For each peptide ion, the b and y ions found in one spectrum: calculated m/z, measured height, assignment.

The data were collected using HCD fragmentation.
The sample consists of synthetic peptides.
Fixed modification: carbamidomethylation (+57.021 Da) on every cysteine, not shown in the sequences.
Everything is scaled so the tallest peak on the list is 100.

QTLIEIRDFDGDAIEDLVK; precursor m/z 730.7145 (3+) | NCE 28
147.113=37.16 [y1]
230.114=33.50 [b2]
246.181=17.42 [y2]
343.198=10.86 [b3]
359.265=19.09 [y3]
456.282=4.67 [b4]
474.292=10.94 [y4]
485.272=5.34 [b8^2]
603.335=17.65 [y5]
716.419=18.09 [y6]
746.868=25.44 [y13^2]
787.456=19.68 [y7]
794.404=4.78 [b14^2]
803.410=69.38 [y14^2]
858.926=18.09 [b15^2]
867.931=100.00 [y15^2]
902.483=14.42 [y8]
924.473=51.95 [y16^2]
959.504=41.70 [y9]
981.015=44.07 [y17^2]
1031.539=11.74 [y18^2]
1074.531=15.80 [y10]

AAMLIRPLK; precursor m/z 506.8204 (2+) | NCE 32
143.081=22.92 [b2]
147.113=16.19 [y1]
260.197=1.99 [y2]
274.122=43.87 [b3]
328.699=0.84 [b6^2]
357.250=13.23 [y3]
370.263=13.51 [y6^2]
377.226=1.62 [b7^2]
387.206=12.32 [b4]
435.783=87.94 [y7^2]
471.302=34.50 [y8^2]
500.290=2.56 [b5]
513.351=33.62 [y4]
626.435=100.00 [y5]
656.391=13.38 [b6]
739.519=95.51 [y6]
866.528=13.02 [b8]
870.559=64.94 [y7]
941.596=7.31 [y8]

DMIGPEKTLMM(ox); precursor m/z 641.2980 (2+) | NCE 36
166.053=73.78 [y1]
247.075=100.00 [b2]
297.094=33.69 [y2]
360.159=8.21 [b3]
410.178=2.33 [y3]
417.180=4.28 [b4]
433.212=37.13 [y7^2]
461.722=7.37 [y8^2]
511.225=4.59 [y4]
518.264=3.00 [y9^2]
639.320=10.38 [y5]
768.363=5.27 [y6]
771.371=0.91 [b7]
865.416=18.12 [y7]
872.418=4.12 [b8]
922.437=39.18 [y8]
985.502=3.93 [b9]
1035.521=4.79 [y9]
1116.543=1.43 [b10]

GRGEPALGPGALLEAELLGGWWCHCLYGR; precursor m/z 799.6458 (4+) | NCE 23
175.119=7.32 [y1]
341.188=7.61 [b7^2]
369.698=7.89 [b8^2]
400.194=4.38 [b4]
446.735=17.68 [b10^2]
482.254=67.14 [b11^2]
538.796=68.02 [b12^2]
568.284=13.56 [b6]
595.338=34.59 [b13^2]
659.859=33.72 [b14^2]
669.287=5.02 [y9^2]
681.368=32.81 [b7]
695.378=20.79 [b15^2]
697.798=23.13 [y10^2]
707.333=8.78 [y17^3]
726.308=100.00 [y11^2]
738.389=46.85 [b8]
759.899=27.27 [b16^2]
782.850=45.90 [y12^2]
816.441=27.91 [b17^2]
820.065=39.72 [y21^3]
839.072=26.05 [y22^3]
839.393=54.64 [y13^2]
872.983=29.25 [b18^2]
901.494=12.39 [b19^2]
903.914=17.16 [y14^2]
939.432=36.06 [y15^2]
963.501=17.76 [b11]
1003.954=44.63 [y16^2]
1060.496=46.34 [y17^2]
1076.585=10.68 [b12]
1117.038=12.11 [y18^2]
1181.067=6.70 [y20^2]

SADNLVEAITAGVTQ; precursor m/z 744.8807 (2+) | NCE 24
147.076=36.11 [y1]
159.076=1.03 [b2]
248.124=100.00 [y2]
274.103=1.57 [b3]
347.193=3.67 [y3]
388.146=3.47 [b4]
404.214=14.93 [y4]
475.251=13.46 [y5]
501.230=16.16 [b5]
576.299=67.63 [y6]
600.299=15.62 [b6]
689.383=16.39 [y7]
729.341=10.12 [b7]
760.420=13.71 [y8]
800.378=18.59 [b8]
889.463=15.36 [y9]
913.463=25.81 [b9]
988.531=5.30 [y10]
1014.510=6.79 [b10]
1085.547=4.51 [b11]
1101.615=0.53 [y11]
1142.569=10.96 [b12]
1241.637=9.18 [b13]
1342.685=3.40 [b14]

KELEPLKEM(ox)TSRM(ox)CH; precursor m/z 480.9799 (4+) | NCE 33
156.077=100.00 [y1]
258.145=12.03 [b2]
299.166=2.36 [b5^2]
316.107=11.79 [y2]
353.642=7.66 [y5^2]
371.229=15.00 [b3]
404.165=9.12 [y6^2]
404.504=9.30 [y9^3]
442.198=2.87 [y10^3]
463.143=3.67 [y3]
474.549=73.95 [y11^3]
477.683=7.87 [y7^2]
500.271=52.50 [b4]
517.564=4.37 [y12^3]
542.204=23.35 [y8^2]
555.258=9.83 [y13^3]
589.281=3.30 [b14^3]
597.324=17.55 [b5]
598.272=16.05 [y14^3]
606.252=59.72 [y9^2]
662.794=13.67 [y10^2]
706.276=3.53 [y5]
710.408=15.19 [b6]
711.320=48.08 [y11^2]
775.842=5.36 [y12^2]
807.324=3.21 [y6]
954.359=2.61 [y7]